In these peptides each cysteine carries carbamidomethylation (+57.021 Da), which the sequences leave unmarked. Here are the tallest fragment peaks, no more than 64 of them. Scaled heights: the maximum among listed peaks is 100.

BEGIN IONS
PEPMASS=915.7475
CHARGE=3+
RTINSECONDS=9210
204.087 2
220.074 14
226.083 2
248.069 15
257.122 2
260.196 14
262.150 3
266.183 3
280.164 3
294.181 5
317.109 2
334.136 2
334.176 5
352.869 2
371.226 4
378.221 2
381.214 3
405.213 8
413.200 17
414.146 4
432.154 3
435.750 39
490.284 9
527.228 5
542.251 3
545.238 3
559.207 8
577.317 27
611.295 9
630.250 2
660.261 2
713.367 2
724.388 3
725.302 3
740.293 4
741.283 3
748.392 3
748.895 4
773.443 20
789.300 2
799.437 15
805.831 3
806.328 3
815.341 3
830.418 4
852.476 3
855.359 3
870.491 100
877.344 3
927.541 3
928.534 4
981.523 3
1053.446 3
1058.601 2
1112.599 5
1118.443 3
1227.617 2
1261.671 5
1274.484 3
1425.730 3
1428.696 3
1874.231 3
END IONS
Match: CSPSLDESNQQANSDNQPPVSTELK (0.99)
Elemental formula: C110H177N33O47S; Calculated mass: 2744.2195 Da; Error: +0.4 ppm; Explained intensity: 70%; Cleavages seen: 14 of 24; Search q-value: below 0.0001; Protein match: Uncharacterized protein (TRIADDRAFT_61881, B3SC49); Protein positions: 101-125; Measured neutral mass: 2744.221 Da
Peak labels: 220.07 = a2; 248.07 = b2; 257.12 = internal-QQ; 260.20 = y2; 294.18 = internal-PPV; 317.11 = internal-NSD; 371.23 = y3-H2O; 378.22 = y7-H2O 2+; 381.21 = internal-PPVS; 413.20 = internal-PSLD; 414.15 = b4-H2O; 432.15 = b4; 435.75 = y8 2+; 490.28 = y4; 527.23 = b5-H2O; 545.24 = b5; 577.32 = y5; 660.26 = b6; 773.44 = y7; 789.30 = b7; 852.48 = y8-H2O; 870.49 = y8; 981.52 = y9-NH3; 1112.60 = y10; 1118.44 = b10; 1227.62 = y11; 1428.70 = y13
Looks chimeric with: GIYAYGFEKPSAIQQR (2+), giving 334.18 = b3; 405.21 = b4; 799.44 = y7; 927.54 = y8

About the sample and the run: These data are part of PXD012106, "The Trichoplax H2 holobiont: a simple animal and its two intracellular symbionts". Source organism: Trichoplax sp. H2. Experimental condition: material: whole animals. Proteins were digested with trypsin. The instrument in this experiment was Q Exactive; ions were fragmented by HCD.